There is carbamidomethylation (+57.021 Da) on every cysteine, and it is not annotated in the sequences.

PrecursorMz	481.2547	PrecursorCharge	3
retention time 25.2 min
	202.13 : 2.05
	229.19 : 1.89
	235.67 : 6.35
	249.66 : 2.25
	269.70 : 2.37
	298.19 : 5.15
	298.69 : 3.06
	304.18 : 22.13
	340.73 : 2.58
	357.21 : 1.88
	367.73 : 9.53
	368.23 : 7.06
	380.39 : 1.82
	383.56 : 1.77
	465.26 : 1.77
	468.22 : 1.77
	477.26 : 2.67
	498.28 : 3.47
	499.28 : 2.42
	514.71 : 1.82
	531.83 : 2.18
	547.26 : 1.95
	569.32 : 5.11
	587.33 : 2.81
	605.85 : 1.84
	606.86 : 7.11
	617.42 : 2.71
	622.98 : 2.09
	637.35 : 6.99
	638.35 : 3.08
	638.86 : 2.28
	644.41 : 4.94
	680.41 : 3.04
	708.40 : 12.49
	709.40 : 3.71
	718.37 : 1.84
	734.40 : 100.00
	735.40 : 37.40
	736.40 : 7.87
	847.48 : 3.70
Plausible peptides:
1. RM[+15.9949]PPPLPTRVDF 0.90
Elemental formula: C65H104N18O17S
Monoisotopic mass: 1440.7548 Da
Precursor mass error: -8.6 ppm
Cleavages seen: 7 of 11
From protein: Glial fibrillary acidic protein (GFAP, P14136)
Residues: 41-52
Peptide ends: one end was not made by the enzyme
Order taken from the database: R1-M2, T8-R9, V10-D11
Assigned peaks:
	202.13 : 2.05 [unassigned]
	229.19 : 1.89 [unassigned]
	235.67 : 6.35 [unassigned]
	249.66 : 2.25 [b4++]
	269.70 : 2.37 [unassigned]
	298.19 : 5.15 [b5++]
	298.69 : 3.06 [unassigned]
	304.18 : 22.13 [b2+]
	340.73 : 2.58 [unassigned]
	357.21 : 1.88 [unassigned]
	367.73 : 9.53 [y6++]
	368.23 : 7.06 [unassigned]
	380.39 : 1.82 [unassigned]
	383.56 : 1.77 [unassigned]
	465.26 : 1.77 [unassigned]
	468.22 : 1.77 [unassigned]
	477.26 : 2.67 [unassigned]
	498.28 : 3.47 [b4+]
	499.28 : 2.42 [unassigned]
	514.71 : 1.82 [unassigned]
	531.83 : 2.18 [b9++]
	547.26 : 1.95 [unassigned]
	569.32 : 5.11 [unassigned]
	587.33 : 2.81 [unassigned]
	605.85 : 1.84 [unassigned]
	606.86 : 7.11 [unassigned]
	617.42 : 2.71 [unassigned]
	622.98 : 2.09 [unassigned]
	637.35 : 6.99 [y5+]
	638.35 : 3.08 [y5+ isotope]
	638.86 : 2.28 [b11++]
	644.41 : 4.94 [unassigned]
	680.41 : 3.04 [unassigned]
	708.40 : 12.49 [b6+]
	709.40 : 3.71 [b6+ isotope]
	718.37 : 1.84 [unassigned]
	734.40 : 100.00 [y6+]
	735.40 : 37.40 [y6+ isotope]
	736.40 : 7.87 [unassigned]
	847.48 : 3.70 [y7+]

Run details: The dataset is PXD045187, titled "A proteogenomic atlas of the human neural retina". The specimen is from Homo sapiens. Conditions of this sample: material: neural retina; clinical group: healthy (no visual impairment). Protein digestion was performed with chymotrypsin. Acquired on timsTOF Pro 2. Low-resolution MS/MS; allow 0.5 m/z on fragment masses.